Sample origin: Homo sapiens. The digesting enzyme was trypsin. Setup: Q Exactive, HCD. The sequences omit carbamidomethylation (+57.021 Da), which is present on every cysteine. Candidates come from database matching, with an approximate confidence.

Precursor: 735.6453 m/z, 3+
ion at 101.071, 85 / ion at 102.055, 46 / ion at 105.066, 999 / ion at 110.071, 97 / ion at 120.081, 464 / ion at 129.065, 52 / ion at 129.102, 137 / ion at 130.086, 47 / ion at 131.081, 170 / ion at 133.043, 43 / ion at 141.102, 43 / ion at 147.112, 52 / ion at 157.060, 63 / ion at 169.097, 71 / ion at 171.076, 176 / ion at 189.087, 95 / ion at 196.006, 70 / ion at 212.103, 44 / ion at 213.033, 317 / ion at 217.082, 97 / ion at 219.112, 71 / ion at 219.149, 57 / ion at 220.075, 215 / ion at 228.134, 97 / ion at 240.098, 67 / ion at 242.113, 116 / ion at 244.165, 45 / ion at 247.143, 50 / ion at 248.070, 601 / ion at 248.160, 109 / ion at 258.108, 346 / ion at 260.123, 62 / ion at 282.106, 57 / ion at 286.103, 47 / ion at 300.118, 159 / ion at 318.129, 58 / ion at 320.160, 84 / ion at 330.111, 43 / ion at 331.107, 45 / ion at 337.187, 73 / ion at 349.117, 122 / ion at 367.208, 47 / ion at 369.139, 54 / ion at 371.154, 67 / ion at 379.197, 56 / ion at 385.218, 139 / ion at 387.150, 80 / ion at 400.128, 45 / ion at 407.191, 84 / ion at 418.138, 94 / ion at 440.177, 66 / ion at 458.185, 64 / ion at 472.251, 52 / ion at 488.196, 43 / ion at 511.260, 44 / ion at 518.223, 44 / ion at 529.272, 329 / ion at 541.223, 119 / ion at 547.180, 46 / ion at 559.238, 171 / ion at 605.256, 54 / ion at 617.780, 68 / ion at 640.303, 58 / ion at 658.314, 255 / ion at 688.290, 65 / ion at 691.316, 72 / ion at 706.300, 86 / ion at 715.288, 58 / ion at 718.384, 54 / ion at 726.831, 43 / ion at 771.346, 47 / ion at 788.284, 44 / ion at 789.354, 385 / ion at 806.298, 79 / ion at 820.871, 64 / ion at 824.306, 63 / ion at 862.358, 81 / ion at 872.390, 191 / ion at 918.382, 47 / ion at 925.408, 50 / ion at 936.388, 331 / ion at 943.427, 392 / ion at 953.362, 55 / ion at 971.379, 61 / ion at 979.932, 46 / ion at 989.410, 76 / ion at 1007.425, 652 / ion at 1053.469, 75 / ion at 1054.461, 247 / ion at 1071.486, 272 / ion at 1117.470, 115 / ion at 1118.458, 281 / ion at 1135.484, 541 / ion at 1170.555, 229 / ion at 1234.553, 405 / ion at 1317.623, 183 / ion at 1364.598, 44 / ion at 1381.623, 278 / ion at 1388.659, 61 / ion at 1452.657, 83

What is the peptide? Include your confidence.
SCTSESTAFVQAM[+15.9949]MEGSHTK [almost certain, 98%]

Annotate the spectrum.
Q immonium (101.071), E immonium (102.055), H immonium (110.071), F immonium (120.081), y1-H2O (129.102), y1-NH3 (130.086), C(cam) immonium (133.043), y1 (147.112), internal-TS-H2O (171.076), internal-TS (189.087), internal-SE (217.082), internal-AF (219.112), internal-FV-CO (219.149), a2 (220.075), internal-VQ (228.134), internal-STA-H2O (242.113), internal-FV (247.143), b2 (248.070), y2 (248.160), internal-STA (260.123), internal-TSE-H2O (300.118), internal-TSE (318.129), internal-TAF (320.160), b3-H2O (331.107), b3 (349.117), y3-H2O (367.208), y3 (385.218), internal-STAF (407.191), b4-H2O (418.138), y4 (472.251), y5-H2O (511.260), y5 (529.272), b5-H2O (547.180), y10-H2O++ (559.238), y11++ (617.780), y6-H2O (640.303), y6 (658.314), y12++ (691.316), y13++ (726.831), y7-H2O (771.346), y7 (789.354), b8-H2O (806.298), y15++ (820.871), b8 (824.306), y8-CH4SO (872.390), y8-H2O (918.382), y8 (936.388), y9-CH4SO (943.427), b9-H2O (953.362), b9 (971.379), y9-H2O (989.410), y9 (1007.425), y10-CH4SO (1071.486), y10-H2O (1117.470), y10-NH3 (1118.458), y10 (1135.484), y11-CH4SO (1170.555), y11 (1234.553), y12-CH4SO (1317.623), y12-NH3 (1364.598), y12 (1381.623), y13-CH4SO (1388.659), y13 (1452.657)